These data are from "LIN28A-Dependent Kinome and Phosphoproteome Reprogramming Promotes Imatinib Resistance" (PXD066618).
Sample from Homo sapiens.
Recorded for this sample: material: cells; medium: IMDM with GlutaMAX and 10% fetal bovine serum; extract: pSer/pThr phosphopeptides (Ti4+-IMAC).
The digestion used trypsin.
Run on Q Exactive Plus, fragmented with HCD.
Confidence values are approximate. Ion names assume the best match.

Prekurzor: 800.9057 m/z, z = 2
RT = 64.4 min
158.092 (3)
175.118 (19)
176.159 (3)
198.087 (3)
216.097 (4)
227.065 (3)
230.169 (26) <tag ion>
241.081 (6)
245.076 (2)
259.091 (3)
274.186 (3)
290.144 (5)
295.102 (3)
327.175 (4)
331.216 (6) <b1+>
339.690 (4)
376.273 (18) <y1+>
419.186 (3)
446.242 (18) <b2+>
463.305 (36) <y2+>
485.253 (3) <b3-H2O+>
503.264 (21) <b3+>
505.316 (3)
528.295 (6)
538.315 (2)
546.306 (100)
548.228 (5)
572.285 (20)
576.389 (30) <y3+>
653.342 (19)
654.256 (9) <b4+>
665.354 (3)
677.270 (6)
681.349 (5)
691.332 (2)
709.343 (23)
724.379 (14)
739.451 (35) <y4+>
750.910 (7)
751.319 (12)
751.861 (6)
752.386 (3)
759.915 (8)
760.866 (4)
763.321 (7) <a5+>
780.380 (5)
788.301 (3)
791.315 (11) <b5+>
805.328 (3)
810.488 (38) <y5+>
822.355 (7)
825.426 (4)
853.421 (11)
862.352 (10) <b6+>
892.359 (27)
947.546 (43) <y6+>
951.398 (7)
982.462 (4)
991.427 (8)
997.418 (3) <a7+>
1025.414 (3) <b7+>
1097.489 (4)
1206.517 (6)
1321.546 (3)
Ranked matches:
  (+229.16)-TDGC(+47.98)HAYLSK(+229.16) | good
Formula: C62[13C]8H111N15[15N]2O23S
Calculated monoisotopic mass: 1599.7969 Da
Precursor error: -0.0 ppm
Explained intensity: 44%
Protein: Adenylyl cyclase-associated protein 1 (CAP1, Q01518)
Position in protein: 413-422